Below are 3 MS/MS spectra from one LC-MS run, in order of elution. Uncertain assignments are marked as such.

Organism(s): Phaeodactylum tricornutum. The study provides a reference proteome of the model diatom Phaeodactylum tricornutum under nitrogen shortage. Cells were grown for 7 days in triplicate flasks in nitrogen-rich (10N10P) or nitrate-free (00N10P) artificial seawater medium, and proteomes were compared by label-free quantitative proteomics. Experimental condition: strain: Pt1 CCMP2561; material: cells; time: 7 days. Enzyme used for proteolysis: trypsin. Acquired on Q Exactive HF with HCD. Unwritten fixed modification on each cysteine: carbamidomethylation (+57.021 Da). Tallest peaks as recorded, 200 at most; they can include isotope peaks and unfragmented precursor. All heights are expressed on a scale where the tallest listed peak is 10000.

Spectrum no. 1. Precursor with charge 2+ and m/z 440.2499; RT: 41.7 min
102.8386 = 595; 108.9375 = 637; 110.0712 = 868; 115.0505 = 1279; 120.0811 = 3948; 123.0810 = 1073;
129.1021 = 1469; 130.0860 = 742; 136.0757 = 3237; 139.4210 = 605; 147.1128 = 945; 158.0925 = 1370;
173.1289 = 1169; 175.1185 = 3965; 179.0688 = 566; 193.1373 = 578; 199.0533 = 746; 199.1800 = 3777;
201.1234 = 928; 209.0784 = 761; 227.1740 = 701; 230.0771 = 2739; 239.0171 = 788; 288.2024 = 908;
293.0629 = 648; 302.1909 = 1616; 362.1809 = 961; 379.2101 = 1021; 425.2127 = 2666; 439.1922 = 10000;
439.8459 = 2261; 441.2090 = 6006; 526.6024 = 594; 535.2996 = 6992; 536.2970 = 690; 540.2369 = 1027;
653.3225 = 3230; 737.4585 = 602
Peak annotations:
- 136.0757: immonium Y
- 158.0925: y1-NH3
- 175.1185: y1
- 199.1800: a2
- 227.1740: b2
- 425.2127: y3
- 540.2369: y4
- 653.3225: y5
Suggested sequence: LLIDSYR
Assignment confidence: 0.75

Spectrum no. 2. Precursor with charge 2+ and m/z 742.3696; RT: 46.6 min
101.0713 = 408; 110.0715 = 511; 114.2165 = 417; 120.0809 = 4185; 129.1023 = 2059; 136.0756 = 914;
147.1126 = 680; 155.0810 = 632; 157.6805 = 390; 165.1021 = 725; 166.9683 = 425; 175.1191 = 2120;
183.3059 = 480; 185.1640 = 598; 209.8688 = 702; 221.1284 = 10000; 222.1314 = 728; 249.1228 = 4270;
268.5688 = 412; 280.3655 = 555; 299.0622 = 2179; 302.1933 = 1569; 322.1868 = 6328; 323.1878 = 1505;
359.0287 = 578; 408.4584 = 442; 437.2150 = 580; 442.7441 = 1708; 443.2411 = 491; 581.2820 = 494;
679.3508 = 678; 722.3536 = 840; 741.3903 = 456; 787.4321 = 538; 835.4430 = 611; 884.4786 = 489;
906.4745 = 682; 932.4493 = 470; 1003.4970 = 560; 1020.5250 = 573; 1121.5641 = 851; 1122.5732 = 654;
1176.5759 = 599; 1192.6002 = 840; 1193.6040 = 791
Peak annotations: none
Suggested sequence: unknown

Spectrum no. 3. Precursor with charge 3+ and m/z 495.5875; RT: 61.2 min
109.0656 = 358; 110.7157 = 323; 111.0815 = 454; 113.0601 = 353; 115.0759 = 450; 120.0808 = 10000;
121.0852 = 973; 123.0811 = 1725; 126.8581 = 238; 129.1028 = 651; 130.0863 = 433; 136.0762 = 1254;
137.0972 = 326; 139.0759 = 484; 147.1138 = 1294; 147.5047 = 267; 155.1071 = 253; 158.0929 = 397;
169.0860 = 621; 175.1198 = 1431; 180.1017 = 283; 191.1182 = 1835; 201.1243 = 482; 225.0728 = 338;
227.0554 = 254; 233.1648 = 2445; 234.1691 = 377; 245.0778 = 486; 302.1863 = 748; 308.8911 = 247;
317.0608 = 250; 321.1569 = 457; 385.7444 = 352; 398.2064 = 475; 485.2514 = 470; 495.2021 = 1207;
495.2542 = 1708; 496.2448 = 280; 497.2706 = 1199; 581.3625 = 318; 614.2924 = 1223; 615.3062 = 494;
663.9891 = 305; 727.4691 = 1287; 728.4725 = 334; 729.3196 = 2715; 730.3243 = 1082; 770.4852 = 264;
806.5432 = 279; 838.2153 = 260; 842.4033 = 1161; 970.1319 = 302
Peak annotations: none
Suggested sequence: no peptide assigned